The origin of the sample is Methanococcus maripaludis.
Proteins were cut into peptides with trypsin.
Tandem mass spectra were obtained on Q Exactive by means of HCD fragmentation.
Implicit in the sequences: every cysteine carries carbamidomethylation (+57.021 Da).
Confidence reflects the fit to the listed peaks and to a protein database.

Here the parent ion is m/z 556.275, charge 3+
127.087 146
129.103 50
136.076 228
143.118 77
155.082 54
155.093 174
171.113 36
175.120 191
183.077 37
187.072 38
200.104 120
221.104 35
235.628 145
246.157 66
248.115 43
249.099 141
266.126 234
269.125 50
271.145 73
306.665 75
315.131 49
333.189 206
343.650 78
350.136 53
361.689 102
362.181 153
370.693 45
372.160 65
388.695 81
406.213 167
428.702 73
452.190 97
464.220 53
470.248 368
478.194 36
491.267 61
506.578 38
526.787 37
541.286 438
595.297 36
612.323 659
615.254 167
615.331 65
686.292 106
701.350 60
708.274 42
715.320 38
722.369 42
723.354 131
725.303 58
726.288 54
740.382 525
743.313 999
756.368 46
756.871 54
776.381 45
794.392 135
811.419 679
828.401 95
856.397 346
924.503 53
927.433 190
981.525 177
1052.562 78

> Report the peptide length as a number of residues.
16 amino acid residues.

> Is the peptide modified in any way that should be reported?
No reportable modification.

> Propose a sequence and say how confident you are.
HQGEYAGIAQAAHSAR, very strong

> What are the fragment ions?
175.120 y1, 246.157 y2, 333.189 y3, 470.248 y4, 235.628 y4++, 541.286 y5, 271.145 y5++, 612.323 y6, 306.665 y6++, 740.382 y7, 370.693 y7++, 811.419 y8, 406.213 y8++, 924.503 y9, 981.525 y10, 491.267 y10++, 1052.562 y11, 526.787 y11++, 701.350 y14++, 266.126 b2, 452.190 b4, 615.254 b5, 686.292 b6, 343.650 b6++, 743.313 b7, 372.160 b7++, 856.397 b8, 428.702 b8++, 927.433 b9, 464.220 b9++, 595.297 y6-NH3, 722.369 y7-H2O, 723.354 y7-NH3, 361.689 y7-H2O++, 362.181 y7-NH3++, 794.392 y8-NH3, 756.368 y15-H2O++, 756.871 y15-NH3++, 248.115 b2-H2O, 249.099 b2-NH3, 725.303 b7-H2O, 726.288 b7-NH3, 715.320 a7, 828.401 a8, 143.118 int(GI-CO), 171.113 int(GI), 187.072 int(GE), 200.104 int(AQ), 315.131 int(QGE), 350.136 int(GEY), 478.194 int(QGEY), 136.076 immonium Y

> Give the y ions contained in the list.
y1, y2, y3, y4, y5, y6, y7, y8, y9, y10, y11 and y14.

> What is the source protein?
Methyl-coenzyme M reductase subunit alpha (HNP86_000167, A0A7J9NQV7), residues 487 to 502 (shared; other genes: 4).